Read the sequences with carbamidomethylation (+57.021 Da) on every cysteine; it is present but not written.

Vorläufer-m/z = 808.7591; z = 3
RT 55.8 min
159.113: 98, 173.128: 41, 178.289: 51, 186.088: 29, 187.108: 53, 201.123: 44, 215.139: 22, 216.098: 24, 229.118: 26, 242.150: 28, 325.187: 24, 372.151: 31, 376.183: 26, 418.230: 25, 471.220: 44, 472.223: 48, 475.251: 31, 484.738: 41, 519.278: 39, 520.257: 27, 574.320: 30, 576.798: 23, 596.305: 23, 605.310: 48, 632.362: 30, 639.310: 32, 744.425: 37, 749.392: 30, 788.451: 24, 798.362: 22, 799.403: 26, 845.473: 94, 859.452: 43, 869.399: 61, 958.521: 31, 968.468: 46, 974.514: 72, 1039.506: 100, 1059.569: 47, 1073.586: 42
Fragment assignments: 376.183 [y3+ +NDK], 475.251 [y4+ +V], 574.320 [y5+ +V], 744.425 [y7+ +GI], 859.452 [y8+ +D], 958.521 [y9+ +V], 1059.569 [y10+ +T], 201.123 [b2+ +TV], 799.403 [y15-NH3++], 596.305 [b6-H2O+], 173.128 [a2+], 325.187 [internal PVQ], 639.310 [internal PVQQGE]
Candidates, best first:
1. TVNGLEPVQQGEITVDGIVVNDK (fairly high, 90%)
PTMs: none; Molecular formula: C104H174N28O38; Monoisotopic mass: 2423.2544 Da; Matched intensity: 27%; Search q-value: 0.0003; Source protein: Glutamate/aspartate import ATP-binding protein GltL (gltL, P0AAG4); Position in protein: 46-68; Measured neutral mass: 2423.255 Da; Stretches of unproven order: T1-V2, N3-I13, G17-I18, N21-K23

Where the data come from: Sample organism: Escherichia coli. Sample conditions: run type: fraction series; strain: K12; material: affinity pull-down eluate from cell lysate; genotype: SPA-tagged nusG; treatment: anti-FLAG pull-down, bait NusG; extract: sulfo-SDA crosslinked tryptic peptides, peptide size exclusion fraction; fraction: SEC fraction 08. Protein cleavage by trypsin. Spectra from Orbitrap Fusion Lumos.